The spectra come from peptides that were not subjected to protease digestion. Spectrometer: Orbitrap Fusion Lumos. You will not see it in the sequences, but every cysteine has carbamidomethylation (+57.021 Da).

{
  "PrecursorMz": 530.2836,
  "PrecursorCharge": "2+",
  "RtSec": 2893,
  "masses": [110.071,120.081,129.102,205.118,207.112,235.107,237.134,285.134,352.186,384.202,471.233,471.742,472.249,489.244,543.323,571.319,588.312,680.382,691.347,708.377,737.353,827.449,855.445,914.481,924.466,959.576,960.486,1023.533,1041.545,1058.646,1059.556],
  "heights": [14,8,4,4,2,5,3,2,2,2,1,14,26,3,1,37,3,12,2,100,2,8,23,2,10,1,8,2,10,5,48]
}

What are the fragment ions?
m/z 205.118: y(2)+ +SV
m/z 352.186: y(3)+ +F
m/z 489.244: y(4)+ +H
m/z 588.312: y(5)+ +V
m/z 472.249: b(4)+
m/z 571.319: b(5)+ +V
m/z 708.377: b(6)+ +H
m/z 855.445: b(7)+ +F
m/z 471.742: b(8)++ +S
m/z 471.233: y(4)-H2O+
m/z 691.347: b(6)-NH3+
m/z 924.466: b(8)-H2O+
m/z 543.323: a(5)+
m/z 680.382: a(6)+
m/z 827.449: a(7)+
m/z 1059.556: p+
m/z 207.112: int(FS-CO)
m/z 235.107: int(FS)
m/z 237.134: int(VH)
m/z 285.134: int(HF)
m/z 384.202: int(VHF)
m/z 110.071: immonium H
m/z 120.081: immonium F

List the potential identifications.
  RISDVHFSV 0.99

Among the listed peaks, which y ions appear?
y2, y3, y4 and y5.